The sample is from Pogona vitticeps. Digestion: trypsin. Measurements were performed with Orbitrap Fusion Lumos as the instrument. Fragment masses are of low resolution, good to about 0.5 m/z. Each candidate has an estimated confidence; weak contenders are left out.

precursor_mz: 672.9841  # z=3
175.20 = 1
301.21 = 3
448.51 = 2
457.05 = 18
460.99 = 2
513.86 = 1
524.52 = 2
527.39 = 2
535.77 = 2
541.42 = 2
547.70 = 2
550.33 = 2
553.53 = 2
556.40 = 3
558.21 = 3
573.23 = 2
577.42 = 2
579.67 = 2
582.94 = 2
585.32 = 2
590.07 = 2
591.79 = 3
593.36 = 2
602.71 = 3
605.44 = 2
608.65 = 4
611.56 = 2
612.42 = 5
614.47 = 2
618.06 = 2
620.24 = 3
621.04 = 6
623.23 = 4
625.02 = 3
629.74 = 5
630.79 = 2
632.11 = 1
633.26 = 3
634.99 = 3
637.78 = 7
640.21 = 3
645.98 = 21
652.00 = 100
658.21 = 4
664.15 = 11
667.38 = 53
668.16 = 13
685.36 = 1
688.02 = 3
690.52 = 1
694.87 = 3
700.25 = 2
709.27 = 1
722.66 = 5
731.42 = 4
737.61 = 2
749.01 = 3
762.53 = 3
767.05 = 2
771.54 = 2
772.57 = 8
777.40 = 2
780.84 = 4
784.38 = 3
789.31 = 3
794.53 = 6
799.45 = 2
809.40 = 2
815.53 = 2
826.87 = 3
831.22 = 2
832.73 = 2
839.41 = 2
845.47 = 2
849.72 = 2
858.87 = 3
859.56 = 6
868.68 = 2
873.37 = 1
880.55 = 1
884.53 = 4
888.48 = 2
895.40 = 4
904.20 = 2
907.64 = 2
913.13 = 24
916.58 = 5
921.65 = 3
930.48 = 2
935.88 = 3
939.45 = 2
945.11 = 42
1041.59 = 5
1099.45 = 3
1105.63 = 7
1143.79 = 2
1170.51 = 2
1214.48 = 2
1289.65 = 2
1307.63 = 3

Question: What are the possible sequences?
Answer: KGDENRPDGEM[+15.9949]ESVPKGR
Confidence: 99%
Lower-ranked matches: nothing close

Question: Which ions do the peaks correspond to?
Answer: 301.21 b3, 457.05 b8²⁺, 556.40 y5, 667.38 precursor-H2O³⁺, 688.02 b12²⁺, 731.42 b13²⁺, 772.57 y7, 794.53 y14²⁺, 913.13 b17-H2O²⁺, 916.58 y16²⁺, 945.11 y17²⁺, 1105.63 y10